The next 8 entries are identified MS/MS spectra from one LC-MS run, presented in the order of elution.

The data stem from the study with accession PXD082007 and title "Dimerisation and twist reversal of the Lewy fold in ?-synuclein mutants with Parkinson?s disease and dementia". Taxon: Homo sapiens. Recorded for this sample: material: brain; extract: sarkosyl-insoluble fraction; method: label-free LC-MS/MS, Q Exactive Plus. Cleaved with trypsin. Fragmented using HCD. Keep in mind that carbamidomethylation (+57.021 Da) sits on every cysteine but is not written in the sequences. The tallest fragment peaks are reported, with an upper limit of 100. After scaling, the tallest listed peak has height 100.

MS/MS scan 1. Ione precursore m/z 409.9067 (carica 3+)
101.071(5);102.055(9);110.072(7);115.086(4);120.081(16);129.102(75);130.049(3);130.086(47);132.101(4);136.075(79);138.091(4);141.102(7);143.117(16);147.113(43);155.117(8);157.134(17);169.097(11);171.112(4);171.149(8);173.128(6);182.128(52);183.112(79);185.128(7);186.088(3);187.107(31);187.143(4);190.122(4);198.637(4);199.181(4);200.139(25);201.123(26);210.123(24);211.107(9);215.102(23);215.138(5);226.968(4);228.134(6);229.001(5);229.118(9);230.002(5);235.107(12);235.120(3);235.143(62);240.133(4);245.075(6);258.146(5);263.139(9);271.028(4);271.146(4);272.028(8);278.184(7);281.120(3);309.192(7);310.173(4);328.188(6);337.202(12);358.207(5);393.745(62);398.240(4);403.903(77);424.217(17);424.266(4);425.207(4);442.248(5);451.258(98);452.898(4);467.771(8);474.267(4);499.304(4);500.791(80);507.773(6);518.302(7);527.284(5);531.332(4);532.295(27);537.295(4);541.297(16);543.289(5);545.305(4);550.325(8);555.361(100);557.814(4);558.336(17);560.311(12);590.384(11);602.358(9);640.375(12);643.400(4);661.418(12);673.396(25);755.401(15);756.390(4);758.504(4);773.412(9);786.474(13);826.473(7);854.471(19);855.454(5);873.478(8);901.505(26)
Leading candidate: QVVDLIRAGEK (99%)
Formula: C53H94N16O17 | Theoretical neutral mass: 1226.6983 Da | Bond coverage: 7 of 10 | Order taken from the database: R7-E10
Fragment ions: 451.258 y8(2+) | 500.791 y9(2+) | 403.903 prec-H2O(3+) | 129.102 y1-H2O | 393.745 y7(2+) | 130.086 y1-NH3 | 147.113 y1 | 187.107 internal-VD-CO | 532.295 b10-H2O(2+) | 201.123 internal-DL-CO | 901.505 y8 | 200.139 a2 | 673.396 y6 | 210.123 b2-H2O | 215.102 internal-VD | 424.217 b4-H2O | 541.297 b10(2+) | 786.474 y7 | 560.311 y5 | 337.202 y6(2+) | 102.055 E immonium | 229.118 internal-DL | 211.107 b2-NH3 | 550.325 y10(2+) | 467.771 b9-H2O(2+) | 309.192 b3-H2O | 228.134 b2 | 328.188 internal-VDL | 101.071 a1 | 258.146 y2-H2O | 442.248 y8-H2O(2+) | 543.289 y5-NH3 | 310.173 b3-NH3 | 425.207 b4-NH3 | 537.295 b5-H2O

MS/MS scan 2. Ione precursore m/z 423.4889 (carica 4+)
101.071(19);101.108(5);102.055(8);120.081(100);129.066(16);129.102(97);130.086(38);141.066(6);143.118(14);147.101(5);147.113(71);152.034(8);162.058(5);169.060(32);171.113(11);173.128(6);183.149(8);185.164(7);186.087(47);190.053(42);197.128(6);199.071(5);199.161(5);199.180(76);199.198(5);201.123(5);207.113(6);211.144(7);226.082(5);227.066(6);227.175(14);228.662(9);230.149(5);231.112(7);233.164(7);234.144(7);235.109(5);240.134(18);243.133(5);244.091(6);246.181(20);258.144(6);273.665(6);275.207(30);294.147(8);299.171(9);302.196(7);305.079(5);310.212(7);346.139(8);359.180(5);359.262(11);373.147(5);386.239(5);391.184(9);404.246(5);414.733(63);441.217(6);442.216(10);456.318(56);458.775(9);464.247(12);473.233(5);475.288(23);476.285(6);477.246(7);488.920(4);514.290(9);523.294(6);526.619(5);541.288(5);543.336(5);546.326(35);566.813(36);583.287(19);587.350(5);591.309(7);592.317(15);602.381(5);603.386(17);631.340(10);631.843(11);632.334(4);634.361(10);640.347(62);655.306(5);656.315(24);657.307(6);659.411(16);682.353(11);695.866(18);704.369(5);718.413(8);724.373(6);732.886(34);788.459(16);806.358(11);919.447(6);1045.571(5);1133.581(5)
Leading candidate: LLGQFSEKELAAEKK (99%)
Formula: C76H127N19O24 | Theoretical neutral mass: 1689.9301 Da | Bond coverage: 14 of 14 | Order taken from the database: none
Fragment ions: 120.081 F immonium | 129.102 y1-H2O | 199.180 a2 | 147.113 y1 | 640.347 y11(2+) | 186.087 internal-GQ | 130.086 y1-NH3 | 566.813 y10(2+) | 546.326 y5 | 732.886 y13(2+) | 275.207 y2 | 475.288 y4 | 101.071 Q immonium | 695.866 y12-NH3(2+) | 240.134 internal-EK-H2O | 659.411 y6 | 788.459 y7 | 227.175 b2 | 143.118 internal-LG-CO | 171.113 internal-LG | 631.843 y11-NH3(2+) | 631.340 y11-H2O(2+) | 458.775 y8(2+) | 299.171 internal-LGQ | 514.290 y9-H2O(2+) | 102.055 E immonium | 523.294 y9(2+) | 258.144 internal-EK | 724.373 y13-NH3(2+) | 207.113 internal-FS-CO | 273.665 y5(2+) | 386.239 y3-H2O | 404.246 y3 | 526.619 y14(3+) | 1045.571 y9 | 235.109 internal-FS | 704.369 y12(2+) | 101.108 K immonium | 243.133 internal-EL | 230.149 internal-EK-CO | 488.920 y13(3+)
Probably mixed in: QDFPLVK, 2+, precursor 423.74. Ions: 244.091 b2 | 246.181 y2 | 359.262 y3 | 456.318 y4 | 603.386 y5 | 718.413 y6

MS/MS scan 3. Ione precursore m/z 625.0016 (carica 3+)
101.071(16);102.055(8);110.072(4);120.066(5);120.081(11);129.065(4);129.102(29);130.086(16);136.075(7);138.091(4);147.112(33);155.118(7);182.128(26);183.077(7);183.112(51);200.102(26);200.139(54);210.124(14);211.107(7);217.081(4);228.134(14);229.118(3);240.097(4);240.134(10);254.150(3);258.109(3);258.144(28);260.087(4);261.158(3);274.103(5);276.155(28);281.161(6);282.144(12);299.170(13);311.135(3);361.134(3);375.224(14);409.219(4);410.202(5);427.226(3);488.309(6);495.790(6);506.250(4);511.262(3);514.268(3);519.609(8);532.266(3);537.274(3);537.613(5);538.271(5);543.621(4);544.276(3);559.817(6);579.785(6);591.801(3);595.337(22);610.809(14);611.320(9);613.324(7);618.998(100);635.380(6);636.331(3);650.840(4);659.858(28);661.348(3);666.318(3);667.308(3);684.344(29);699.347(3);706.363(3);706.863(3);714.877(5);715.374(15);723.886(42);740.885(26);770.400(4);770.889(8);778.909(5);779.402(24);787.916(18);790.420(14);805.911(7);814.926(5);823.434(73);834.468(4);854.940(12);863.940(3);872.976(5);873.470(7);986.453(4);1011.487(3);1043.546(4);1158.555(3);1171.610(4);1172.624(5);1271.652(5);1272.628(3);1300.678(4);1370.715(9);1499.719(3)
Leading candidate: QVAQQEAQRAQFLVEK (99%)
Formula: C81H133N25O26 | Theoretical neutral mass: 1871.9854 Da | Bond coverage: 14 of 15 | Order taken from the database: A10-Q11
Fragment ions: 618.998 prec-H2O(3+) | 823.434 y14(2+) | 200.139 a2 | 723.886 y12(2+) | 147.112 y1 | 129.102 y1-H2O | 659.858 y11(2+) | 276.155 y2 | 258.144 y2-H2O | 740.885 b13-H2O(2+) | 200.102 internal-AQ | 779.402 y13-NH3(2+) | 595.337 y10(2+) | 787.916 y13(2+) | 101.071 a1 | 130.086 y1-NH3 | 715.374 y12-NH3(2+) | 375.224 y3 | 210.124 b2-H2O | 228.134 b2 | 610.809 b11-H2O(2+) | 790.420 b14-H2O(2+) | 299.170 b3 | 282.144 b3-NH3 | 854.940 b15-H2O(2+) | 120.081 F immonium | 102.055 E immonium | 211.107 b2-NH3 | 635.380 y5 | 559.817 y9(2+) | 281.161 b3-H2O | 488.309 y4 | 495.790 y8(2+) | 714.877 y12-H2O(2+) | 778.909 y13-H2O(2+) | 814.926 y14-NH3(2+) | 872.976 y15(2+) | 410.202 b4-NH3 | 240.097 internal-QE-H2O | 409.219 b4-H2O | 834.468 y7 | 229.118 internal-VE | 537.274 b5-H2O | 666.318 b6-H2O | 863.940 b15(2+) | 511.262 b9-H2O(2+) | 667.308 b6-NH3 | 427.226 b4 | 258.109 internal-QE | 261.158 internal-FL

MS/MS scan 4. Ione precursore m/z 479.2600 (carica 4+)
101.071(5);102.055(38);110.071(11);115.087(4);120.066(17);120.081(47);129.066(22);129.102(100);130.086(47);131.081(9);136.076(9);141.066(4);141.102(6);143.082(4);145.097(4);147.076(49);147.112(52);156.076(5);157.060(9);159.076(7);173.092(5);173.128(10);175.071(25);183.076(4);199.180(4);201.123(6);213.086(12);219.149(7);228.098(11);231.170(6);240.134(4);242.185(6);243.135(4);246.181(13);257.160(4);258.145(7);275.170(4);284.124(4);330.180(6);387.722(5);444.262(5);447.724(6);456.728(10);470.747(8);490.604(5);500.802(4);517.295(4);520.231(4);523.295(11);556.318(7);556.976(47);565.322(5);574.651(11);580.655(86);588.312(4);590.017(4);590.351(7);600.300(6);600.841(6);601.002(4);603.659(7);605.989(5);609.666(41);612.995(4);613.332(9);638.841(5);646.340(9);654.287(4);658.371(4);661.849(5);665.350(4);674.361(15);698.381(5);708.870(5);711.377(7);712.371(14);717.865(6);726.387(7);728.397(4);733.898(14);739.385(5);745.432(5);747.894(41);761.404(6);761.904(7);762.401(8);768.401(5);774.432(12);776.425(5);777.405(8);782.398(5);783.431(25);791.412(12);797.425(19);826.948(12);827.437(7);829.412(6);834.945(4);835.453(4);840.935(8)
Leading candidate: VKENENAELLKELEQK (90%)
Formula: C82H140N22O30 | Theoretical neutral mass: 1913.0106 Da | Bond coverage: 10 of 15 | Order taken from the database: V1-E5, L13-E14
Fragment ions: 129.102 y1-H2O | 147.112 y1 | 130.086 y1-NH3 | 102.055 E immonium | 774.432 y6 | 646.340 y5 | 258.145 y2-NH3 | 556.318 y9-H2O(2+) | 600.300 b5 | 600.841 y10(2+) | 444.262 y7(2+) | 101.071 Q immonium | 387.722 y6(2+) | 565.322 y9(2+) | 275.170 y2 | 500.802 y8(2+) | 257.160 y2-H2O | 517.295 y4

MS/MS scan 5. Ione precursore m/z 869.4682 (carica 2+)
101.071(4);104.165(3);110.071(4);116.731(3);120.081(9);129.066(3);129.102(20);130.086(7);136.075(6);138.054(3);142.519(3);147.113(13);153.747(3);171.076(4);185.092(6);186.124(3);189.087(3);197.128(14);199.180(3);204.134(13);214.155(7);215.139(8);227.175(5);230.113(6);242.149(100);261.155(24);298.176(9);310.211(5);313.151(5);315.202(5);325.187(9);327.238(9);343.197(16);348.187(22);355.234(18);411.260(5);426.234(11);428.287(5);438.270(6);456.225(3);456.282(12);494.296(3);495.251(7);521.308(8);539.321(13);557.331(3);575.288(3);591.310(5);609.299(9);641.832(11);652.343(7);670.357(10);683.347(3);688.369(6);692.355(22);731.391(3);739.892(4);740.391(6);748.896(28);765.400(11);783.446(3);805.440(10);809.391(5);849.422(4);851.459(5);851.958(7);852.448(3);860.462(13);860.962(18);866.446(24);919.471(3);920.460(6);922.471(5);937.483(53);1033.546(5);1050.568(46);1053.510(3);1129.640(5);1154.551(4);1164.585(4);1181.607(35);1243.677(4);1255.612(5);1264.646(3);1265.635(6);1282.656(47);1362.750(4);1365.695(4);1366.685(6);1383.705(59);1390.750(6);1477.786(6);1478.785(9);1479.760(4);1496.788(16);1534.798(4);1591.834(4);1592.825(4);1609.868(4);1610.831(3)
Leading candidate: GAILTTMLATRNFSGGK (99%)
Formula: C75H128N22O23S | Theoretical neutral mass: 1736.9243 Da | Bond coverage: 15 of 16 | Order taken from the database: G1-A2
Fragment ions: 242.149 b3 | 1383.705 y13 | 937.483 y9 | 1282.656 y12 | 1050.568 y10 | 1181.607 y11 | 748.896 y14(2+) | 261.155 y3 | 866.446 y8 | 692.355 y13(2+) | 348.187 y4 | 129.102 y1-H2O | 860.962 prec-NH3(2+) | 355.234 b4 | 1496.788 y14 | 197.128 internal-LT-H2O | 539.321 b6-H2O | 204.134 y2 | 860.462 prec-H2O(2+) | 147.113 y1 | 456.282 b5 | 765.400 y7 | 641.832 y12(2+) | 670.357 b7-H2O | 805.440 y15(2+) | 1478.785 y14-H2O | 609.299 y6 | 327.238 a4 | 120.081 F immonium | 215.139 internal-LT | 130.086 y1-NH3 | 495.251 y5 | 214.155 a3 | 920.460 y9-NH3 | 1390.750 b13 | 1265.635 y12-NH3 | 1366.685 y13-NH3 | 438.270 b5-H2O | 688.369 b7 | 1477.786 b14 | 740.391 y14-NH3(2+) | 428.287 a5 | 591.310 y11(2+) | 1033.546 y10-NH3 | 1129.640 b11 | 227.175 internal-IL | 1365.695 y13-H2O | 1362.750 a13 | 1592.825 b16 iso1 | 101.071 a2 | 1164.585 y11-NH3 | 1479.760 y14-NH3 | 1243.677 b12 | 739.892 y14-H2O(2+) | 1534.798 b15 | 849.422 y8-NH3 | 1609.868 y15 | 1591.834 b16 | 683.347 y13-H2O(2+) | 199.180 internal-IL-CO | 129.066 b2 | 557.331 b6 | 186.124 y2-H2O | 919.471 y9-H2O | 783.446 b8-H2O | 1264.646 y12-H2O

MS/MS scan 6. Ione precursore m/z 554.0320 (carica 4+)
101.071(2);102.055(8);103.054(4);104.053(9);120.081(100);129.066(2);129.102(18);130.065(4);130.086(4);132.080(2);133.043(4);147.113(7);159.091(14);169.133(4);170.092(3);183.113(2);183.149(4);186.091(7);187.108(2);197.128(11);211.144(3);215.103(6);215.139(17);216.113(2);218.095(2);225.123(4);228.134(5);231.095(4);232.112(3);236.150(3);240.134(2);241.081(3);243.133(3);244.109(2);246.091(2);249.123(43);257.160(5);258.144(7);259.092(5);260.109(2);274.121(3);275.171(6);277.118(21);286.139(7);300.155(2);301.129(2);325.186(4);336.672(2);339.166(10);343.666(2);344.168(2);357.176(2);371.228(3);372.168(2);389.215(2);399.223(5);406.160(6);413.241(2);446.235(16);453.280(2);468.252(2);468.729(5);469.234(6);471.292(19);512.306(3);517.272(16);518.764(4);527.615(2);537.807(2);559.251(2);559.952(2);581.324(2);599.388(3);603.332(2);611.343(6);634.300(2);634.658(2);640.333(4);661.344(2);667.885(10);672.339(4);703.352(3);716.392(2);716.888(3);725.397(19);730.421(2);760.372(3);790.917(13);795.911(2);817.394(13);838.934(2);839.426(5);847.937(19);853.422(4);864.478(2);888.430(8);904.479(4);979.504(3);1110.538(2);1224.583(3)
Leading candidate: FEELNMDLFRSTMKPVQK (99%)
Formula: C98H157N25O29S2 | Theoretical neutral mass: 2212.1020 Da | Bond coverage: 13 of 17 | Order taken from the database: F1-E2, R10-T12, P15-V16
Fragment ions: 120.081 F immonium | 249.123 a2 | 277.118 b2 | 847.937 y14(2+) | 471.292 y4 | 725.397 y12(2+) | 129.102 y1-H2O | 215.139 internal-EL-CO | 790.917 y13(2+) | 197.128 internal-PV | 667.885 y11(2+) | 339.166 internal-ELN-H2O | 104.053 M immonium | 102.055 E immonium | 147.113 y1 | 258.144 y2-NH3 | 611.343 y10(2+) | 406.160 b3 | 275.171 y2 | 259.092 internal-EE | 839.426 y14-NH3(2+) | 228.134 internal-LN | 257.160 y2-H2O | 169.133 internal-PV-CO | 130.086 y1-NH3 | 225.123 internal-EL-H2O | 904.479 y15(2+) | 231.095 internal-EE-CO | 325.186 internal-PVQ | 243.133 internal-EL | 241.081 internal-EE-H2O | 716.888 y12-NH3(2+) | 236.150 y4(2+) | 599.388 y5 | 537.807 y9(2+) | 218.095 internal-NM-CO | 716.392 y12-H2O(2+) | 453.280 y4-H2O | 527.615 y13(3+) | 357.176 internal-ELN | 838.934 y14-H2O(2+) | 730.421 y6 | 246.091 internal-NM | 101.071 Q immonium

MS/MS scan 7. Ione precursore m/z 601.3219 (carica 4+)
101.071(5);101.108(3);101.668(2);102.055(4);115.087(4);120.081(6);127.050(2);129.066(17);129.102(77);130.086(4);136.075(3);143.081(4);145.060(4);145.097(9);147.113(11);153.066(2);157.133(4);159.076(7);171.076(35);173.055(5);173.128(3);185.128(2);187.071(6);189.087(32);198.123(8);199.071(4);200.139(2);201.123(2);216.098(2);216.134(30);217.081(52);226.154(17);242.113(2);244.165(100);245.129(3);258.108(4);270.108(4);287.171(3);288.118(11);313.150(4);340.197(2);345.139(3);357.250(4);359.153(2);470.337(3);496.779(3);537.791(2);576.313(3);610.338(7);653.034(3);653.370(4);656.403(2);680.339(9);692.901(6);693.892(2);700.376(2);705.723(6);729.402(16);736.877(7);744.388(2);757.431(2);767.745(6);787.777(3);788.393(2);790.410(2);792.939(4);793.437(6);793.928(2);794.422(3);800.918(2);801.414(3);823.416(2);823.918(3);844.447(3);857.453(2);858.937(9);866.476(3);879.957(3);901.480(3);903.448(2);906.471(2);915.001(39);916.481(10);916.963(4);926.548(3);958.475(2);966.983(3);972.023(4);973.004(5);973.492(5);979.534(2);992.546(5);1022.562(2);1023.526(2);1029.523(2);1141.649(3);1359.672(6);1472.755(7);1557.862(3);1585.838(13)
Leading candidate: TDAASKPFAEVRILSCGELIPK (99%)
Formula: C106H176N28O33S | Theoretical neutral mass: 2401.2675 Da | Bond coverage: 17 of 21 | Order taken from the database: V11-L14, G17-E18
Fragment ions: 244.165 y2 | 129.102 y1-H2O | 217.081 b2 | 915.001 y16(2+) | 189.087 a2 | 216.134 internal-SK | 226.154 y2-H2O | 729.402 y20(3+) | 288.118 b3 | 147.113 y1 | 198.123 internal-SK-H2O | 610.338 y16(3+) | 159.076 internal-AS | 120.081 F immonium | 767.745 y21(3+) | 705.723 y19(3+) | 793.437 y14(2+) iso1 | 187.071 internal-DA | 692.901 y12(2+) | 115.087 internal-AA-CO | 130.086 y1-NH3 | 258.108 internal-DAA | 653.370 y17(3+) iso1 | 357.250 y3 | 792.939 y14(2+) | 102.055 E immonium | 143.081 internal-AA | 199.071 b2-H2O | 270.108 b3-H2O | 866.476 y15(2+) | 653.034 y17(3+) | 101.108 K immonium | 345.139 internal-DAAS | 287.171 internal-ASK | 966.983 b18(2+) | 470.337 y4 | 245.129 internal-PF | 173.128 internal-LS-CO | 793.928 b15(2+) | 757.431 y13(2+) | 656.403 y6 | 1022.562 y18(2+) | 359.153 b4 | 201.123 internal-LS | 903.448 y8 | 1023.526 b19(2+) | 700.376 internal-PFAEVR

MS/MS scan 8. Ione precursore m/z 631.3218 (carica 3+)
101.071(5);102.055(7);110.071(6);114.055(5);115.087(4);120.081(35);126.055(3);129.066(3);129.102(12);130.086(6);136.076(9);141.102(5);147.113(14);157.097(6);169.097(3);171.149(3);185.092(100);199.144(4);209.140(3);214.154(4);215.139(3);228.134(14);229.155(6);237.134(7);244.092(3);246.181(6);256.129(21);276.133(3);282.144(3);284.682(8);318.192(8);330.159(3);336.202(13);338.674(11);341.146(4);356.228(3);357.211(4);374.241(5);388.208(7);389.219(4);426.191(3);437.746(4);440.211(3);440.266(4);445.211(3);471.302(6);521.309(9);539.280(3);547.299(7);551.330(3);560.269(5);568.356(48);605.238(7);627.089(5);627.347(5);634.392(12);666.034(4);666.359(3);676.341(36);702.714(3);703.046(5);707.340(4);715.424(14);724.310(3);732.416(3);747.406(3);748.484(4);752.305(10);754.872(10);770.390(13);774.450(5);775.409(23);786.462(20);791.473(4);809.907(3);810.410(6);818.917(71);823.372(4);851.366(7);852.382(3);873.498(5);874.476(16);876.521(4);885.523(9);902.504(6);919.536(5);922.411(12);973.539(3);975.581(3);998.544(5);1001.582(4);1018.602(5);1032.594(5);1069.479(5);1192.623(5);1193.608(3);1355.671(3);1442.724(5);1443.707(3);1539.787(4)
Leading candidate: (ac)-AAAPPSYCFVAFPPRAK (99%)
Formula: C89H130N22O22S | Theoretical neutral mass: 1890.9451 Da | Bond coverage: 13 of 16 | Order taken from the database: S6-Y7, P14-A16
Fragment ions: 185.092 b2 | 818.917 y14(2+) | 568.356 y5 | 120.081 F immonium | 256.129 b3 | 786.462 y7 | 715.424 y6 | 147.113 y1 | 228.134 a3 | 770.390 y13(2+) | 129.102 y1-H2O | 752.305 internal-PPSYCF | 136.076 Y immonium | 885.523 y8 | 284.682 y5(2+) | 605.238 internal-PPSYC | 471.302 y4 | 157.097 a2 | 810.410 y14-NH3(2+) | 130.086 y1-NH3 | 1032.594 y9 | 141.102 internal-AP-CO | 1192.623 y10 | 114.055 b1 | 1442.724 y12 | 1539.787 y13 | 551.330 y5-NH3 | 445.211 internal-PPSY | 282.144 internal-PPS | 169.097 internal-AP | 809.907 y14-H2O(2+)